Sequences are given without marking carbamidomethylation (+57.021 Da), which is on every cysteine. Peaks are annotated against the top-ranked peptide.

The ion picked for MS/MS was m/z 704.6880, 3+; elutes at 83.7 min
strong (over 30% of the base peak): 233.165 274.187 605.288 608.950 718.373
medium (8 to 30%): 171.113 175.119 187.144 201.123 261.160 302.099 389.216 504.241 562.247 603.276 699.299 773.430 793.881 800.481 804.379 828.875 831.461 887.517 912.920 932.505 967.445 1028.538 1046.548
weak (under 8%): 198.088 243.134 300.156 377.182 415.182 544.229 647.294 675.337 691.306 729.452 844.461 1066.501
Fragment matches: 175.119 = y1, 274.187 = y2, 389.216 = y3, 504.241 = y4, 605.288 = y5, 718.373 = y6, 831.461 = y7, 932.505 = y8, 1046.548 = y9, 261.160 = b2, 562.247 = b5, 675.337 = b6, 804.379 = b7, 967.445 = b8, 1066.501 = b9, 1028.538 = y9-H2O, 233.165 = a2, 243.134 = internal-EL, 300.156 = internal-GEL, 302.099 = internal-DGE, 377.182 = internal-YVN, 415.182 = internal-DGEL
Candidate sequences: {"LFDGELEYVNTLLTDDVR": "99%"}
Molecular formula: C94H146N22O33
Share of listed intensity explained: 66%
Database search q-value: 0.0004
Protein: Protein farnesyltransferase/geranylgeranyltransferase type-1 subunit alpha (PSYICH_LOCUS13924, A0A9P0GL21)
Taxon: Psylliodes chrysocephalus
Stretches of unproven order: L1-F2, D3-E5

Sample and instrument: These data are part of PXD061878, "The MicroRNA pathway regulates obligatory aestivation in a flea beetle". The biological source of the sample is Psylliodes chrysocephalus. Experimental condition: material: whole body, adult females (pool of 4). The protease used was trypsin. The fragmentation method was HCD, and the measurements were made on Q Exactive.